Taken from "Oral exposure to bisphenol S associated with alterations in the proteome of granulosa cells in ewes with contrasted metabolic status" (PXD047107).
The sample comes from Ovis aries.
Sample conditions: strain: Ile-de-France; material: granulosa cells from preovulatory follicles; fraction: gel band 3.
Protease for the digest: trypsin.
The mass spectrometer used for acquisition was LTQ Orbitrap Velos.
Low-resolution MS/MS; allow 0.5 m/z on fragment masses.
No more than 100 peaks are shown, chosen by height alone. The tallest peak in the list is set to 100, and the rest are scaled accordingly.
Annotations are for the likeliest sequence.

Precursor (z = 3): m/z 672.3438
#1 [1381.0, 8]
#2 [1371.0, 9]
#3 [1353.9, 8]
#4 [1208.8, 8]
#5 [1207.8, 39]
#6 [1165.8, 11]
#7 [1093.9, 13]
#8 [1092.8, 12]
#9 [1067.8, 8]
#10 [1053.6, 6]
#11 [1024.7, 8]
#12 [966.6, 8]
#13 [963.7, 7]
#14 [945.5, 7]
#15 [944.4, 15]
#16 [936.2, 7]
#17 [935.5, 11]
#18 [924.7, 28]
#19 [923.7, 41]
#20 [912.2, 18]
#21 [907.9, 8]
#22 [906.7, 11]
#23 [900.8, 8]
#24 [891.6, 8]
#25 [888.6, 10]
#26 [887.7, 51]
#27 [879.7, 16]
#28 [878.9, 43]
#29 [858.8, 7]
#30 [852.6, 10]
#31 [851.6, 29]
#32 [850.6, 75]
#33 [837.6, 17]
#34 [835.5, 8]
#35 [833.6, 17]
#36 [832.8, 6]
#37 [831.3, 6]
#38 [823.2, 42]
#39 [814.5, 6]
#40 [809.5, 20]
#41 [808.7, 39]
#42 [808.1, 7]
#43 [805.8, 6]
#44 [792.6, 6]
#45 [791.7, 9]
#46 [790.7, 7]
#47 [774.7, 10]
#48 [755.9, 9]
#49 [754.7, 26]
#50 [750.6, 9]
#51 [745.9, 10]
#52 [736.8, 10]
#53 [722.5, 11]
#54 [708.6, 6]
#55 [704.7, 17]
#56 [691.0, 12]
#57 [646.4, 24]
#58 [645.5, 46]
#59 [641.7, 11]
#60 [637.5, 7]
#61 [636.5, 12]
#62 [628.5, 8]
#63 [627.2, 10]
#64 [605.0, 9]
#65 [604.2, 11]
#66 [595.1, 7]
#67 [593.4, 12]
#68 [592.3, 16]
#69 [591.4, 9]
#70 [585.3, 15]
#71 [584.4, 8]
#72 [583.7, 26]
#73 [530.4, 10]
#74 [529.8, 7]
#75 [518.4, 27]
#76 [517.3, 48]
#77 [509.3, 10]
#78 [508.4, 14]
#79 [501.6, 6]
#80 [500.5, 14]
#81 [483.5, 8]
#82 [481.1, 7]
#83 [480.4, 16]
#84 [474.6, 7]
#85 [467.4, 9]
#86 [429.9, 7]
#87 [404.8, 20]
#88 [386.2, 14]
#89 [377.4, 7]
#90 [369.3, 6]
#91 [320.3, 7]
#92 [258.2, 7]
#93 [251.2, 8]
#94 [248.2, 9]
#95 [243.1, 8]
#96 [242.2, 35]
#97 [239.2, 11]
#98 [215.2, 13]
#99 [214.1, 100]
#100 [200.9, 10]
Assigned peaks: 214.1: a2, 242.2: b2, 258.2: y2-NH3, 480.4: a4, 500.5: y4-NH3 or b12(3+), 508.4: b4, 517.3: y4, 583.7: y9(2+), 592.3: y14(3+), 636.5: b5, 645.5: y5, 646.4: y5+i, 754.7: y12(2+), 790.7: y6-H2O, 808.7: y6, 809.5: y6+i, 823.2: y13(2+), 833.6: b7-NH3, 850.6: b7, 851.6: b7+i, 887.7: y14(2+), 906.7: y7-NH3, 923.7: y7, 924.7: y7+i, 944.4: y15(2+), 963.7: b8, 1092.8: b9, 1165.8: y9, 1207.8: b10, 1208.8: b10+i, 1353.9: b11-NH3, 1371.0: b11
Proposed sequence: [+57.0215]-ALEHKVDLEDYKNQQK, probability 0.85
Modified residues: carbamidomethylation on the N-terminus
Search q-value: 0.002
Neutral mass: 2014.010 Da